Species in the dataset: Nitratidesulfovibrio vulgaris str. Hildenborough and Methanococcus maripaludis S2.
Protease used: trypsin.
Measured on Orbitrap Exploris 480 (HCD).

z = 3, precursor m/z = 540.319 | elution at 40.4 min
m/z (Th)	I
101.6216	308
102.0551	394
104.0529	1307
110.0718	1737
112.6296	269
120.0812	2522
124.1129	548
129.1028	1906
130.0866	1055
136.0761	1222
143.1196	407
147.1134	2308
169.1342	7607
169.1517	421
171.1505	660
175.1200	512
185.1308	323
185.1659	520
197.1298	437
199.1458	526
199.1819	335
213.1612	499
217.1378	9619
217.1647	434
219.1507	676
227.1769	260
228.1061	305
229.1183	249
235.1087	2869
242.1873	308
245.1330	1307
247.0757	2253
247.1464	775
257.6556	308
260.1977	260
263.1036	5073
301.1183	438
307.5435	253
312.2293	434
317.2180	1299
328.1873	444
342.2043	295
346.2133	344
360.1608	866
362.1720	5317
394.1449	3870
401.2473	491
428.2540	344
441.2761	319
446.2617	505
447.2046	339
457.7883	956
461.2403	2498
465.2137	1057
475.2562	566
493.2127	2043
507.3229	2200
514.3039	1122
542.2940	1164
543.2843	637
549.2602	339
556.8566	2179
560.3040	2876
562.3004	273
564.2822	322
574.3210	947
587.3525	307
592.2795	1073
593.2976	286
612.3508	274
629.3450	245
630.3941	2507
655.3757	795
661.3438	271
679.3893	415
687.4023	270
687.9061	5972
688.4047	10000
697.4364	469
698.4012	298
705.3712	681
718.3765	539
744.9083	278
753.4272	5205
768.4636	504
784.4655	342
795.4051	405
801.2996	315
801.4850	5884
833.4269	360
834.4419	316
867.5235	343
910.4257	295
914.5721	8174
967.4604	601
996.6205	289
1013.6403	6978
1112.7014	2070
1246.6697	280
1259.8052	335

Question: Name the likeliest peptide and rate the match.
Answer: IMDFVVLLKNEGIK - confident, 99%

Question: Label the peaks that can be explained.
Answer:
ion	m/z
y1	147.1134
y2	260.1977
y3	317.2180
y4	446.2617
y5	560.3040
y6	688.4047
y7	801.4850
y7^2+	401.2473
y8	914.5721
y8^2+	457.7883
y9	1013.6403
y9^2+	507.3229
y10	1112.7014
y10^2+	556.8566
y11^2+	630.3941
y12^2+	687.9061
y13^2+	753.4272
b2	245.1330
b3	360.1608
b6	705.3712
y1-H2O	129.1028
y1-NH3	130.0866
y2-H2O	242.1873
y4-H2O	428.2540
y5-H2O	542.2940
y5-NH3	543.2843
y7-NH3	784.4655
y9-NH3	996.6205
y12-NH3^2+	679.3893
y13-NH3^2+	744.9083
a2	217.1378
internal VV-CO	171.1505
internal VL-CO	185.1659
internal VV	199.1458
internal LL-CO	199.1819
internal VL	213.1612
internal FV-CO	219.1507
internal LL	227.1769
internal DF-CO	235.1087
internal MD	247.0757
internal FV	247.1464
internal DF	263.1036
internal VVL	312.2293
internal FVV	346.2133
internal DFV	362.1720
internal MDF	394.1449
internal DFVV	461.2403
internal MDFV	493.2127
imm(E)	102.0551
imm(M)	104.0529
imm(F)	120.0812